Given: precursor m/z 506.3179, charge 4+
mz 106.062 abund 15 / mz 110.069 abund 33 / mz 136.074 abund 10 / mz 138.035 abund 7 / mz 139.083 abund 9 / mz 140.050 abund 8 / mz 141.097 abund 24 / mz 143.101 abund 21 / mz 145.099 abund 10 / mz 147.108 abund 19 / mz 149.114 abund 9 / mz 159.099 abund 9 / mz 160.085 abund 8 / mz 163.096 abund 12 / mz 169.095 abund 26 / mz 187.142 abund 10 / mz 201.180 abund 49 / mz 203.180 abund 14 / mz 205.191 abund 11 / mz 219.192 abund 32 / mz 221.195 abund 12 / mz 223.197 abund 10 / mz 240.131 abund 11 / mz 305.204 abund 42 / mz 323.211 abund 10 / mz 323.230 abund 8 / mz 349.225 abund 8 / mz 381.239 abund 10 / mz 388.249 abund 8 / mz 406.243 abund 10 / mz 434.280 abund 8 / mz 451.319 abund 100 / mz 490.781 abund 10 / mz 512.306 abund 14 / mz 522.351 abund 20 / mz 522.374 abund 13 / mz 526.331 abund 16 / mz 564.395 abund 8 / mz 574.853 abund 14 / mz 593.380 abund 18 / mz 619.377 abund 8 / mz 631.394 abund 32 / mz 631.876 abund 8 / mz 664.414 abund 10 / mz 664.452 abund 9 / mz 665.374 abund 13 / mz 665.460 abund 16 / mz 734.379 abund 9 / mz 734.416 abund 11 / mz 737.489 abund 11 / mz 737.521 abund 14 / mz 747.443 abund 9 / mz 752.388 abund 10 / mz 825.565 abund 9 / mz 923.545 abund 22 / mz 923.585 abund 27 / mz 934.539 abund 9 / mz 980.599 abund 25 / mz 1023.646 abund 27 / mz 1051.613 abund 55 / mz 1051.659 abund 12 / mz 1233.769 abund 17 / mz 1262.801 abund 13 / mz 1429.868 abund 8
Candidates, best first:
- [iTRAQ8plex]-K[iTRAQ8plex]AN[Deamidated]GAPLPAAAK[iTRAQ8plex] [98%]
Modifications: an iTRAQ 8-plex tag on the N-terminus, an iTRAQ 8-plex tag on K1, deamidation on N3 and an iTRAQ 8-plex tag on K12; Elemental formula: C70[13C]21H156N23[15N]3O24; Explained intensity: 28%; Backbone bonds with an ion: 9 of 11; Source protein: UDP-arabinopyranose mutase (Ahy_A05g024137, A0A445D5H5); Residues: 360-371; Taxon: Arachis hypogaea; Precursor neutral mass: 2021.242 Da; Residues whose order the peaks leave open: A2-N3, P8-A9
Peak labels:
y5++: 381.239
y1+: 451.319
y2+: 522.351
b5++: 526.331
b6++: 574.853
b7++: 631.394
b1+: 737.521
b3+: 923.585
b4+: 980.599
a5+: 1023.646
b5+: 1051.659
b9+: 1429.868

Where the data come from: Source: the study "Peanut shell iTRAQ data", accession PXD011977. The biological material was derived from Arachis hypogaea. Sample details: run type: fraction series; material: shell; extract: high-pH reversed-phase peptide fraction; itraq channels: mixed treatment conditions. The peptides come from proteins digested with trypsin. The measurements were made on TripleTOF 5600.